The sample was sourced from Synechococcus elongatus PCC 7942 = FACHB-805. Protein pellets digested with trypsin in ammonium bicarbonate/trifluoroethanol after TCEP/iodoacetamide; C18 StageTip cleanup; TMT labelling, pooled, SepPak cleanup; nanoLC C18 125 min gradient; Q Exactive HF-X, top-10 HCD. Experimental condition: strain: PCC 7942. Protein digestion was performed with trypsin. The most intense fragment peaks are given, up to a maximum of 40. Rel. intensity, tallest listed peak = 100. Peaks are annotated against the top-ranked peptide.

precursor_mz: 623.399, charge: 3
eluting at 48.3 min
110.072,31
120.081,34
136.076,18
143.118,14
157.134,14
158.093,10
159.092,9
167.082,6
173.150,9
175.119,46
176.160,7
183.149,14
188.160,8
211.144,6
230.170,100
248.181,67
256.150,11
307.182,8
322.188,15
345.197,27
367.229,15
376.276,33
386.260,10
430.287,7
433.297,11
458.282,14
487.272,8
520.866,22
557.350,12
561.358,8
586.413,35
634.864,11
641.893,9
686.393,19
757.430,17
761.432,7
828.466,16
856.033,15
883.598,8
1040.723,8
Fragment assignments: 376.276: y1, 586.413: y3, 1040.723: y5, 520.866: y5++, 345.197: b1, 458.282: b2, 557.350: b3, 686.393: b4, 757.430: b5, 828.466: b6, 641.893: b8++, 430.287: a2, 230.170: tag ion
Likeliest peptide: [+229.1629]-DLVEAAPK[+229.1629]PIK[+229.1629] 99%
Calculated mass: 1867.1751 Da; Backbone bonds with an ion: 8 of 10; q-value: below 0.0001; Protein: Large ribosomal subunit protein bL12 (rplL, Q31QK6); Location: 93-103; Protein's organism: Synechococcus elongatus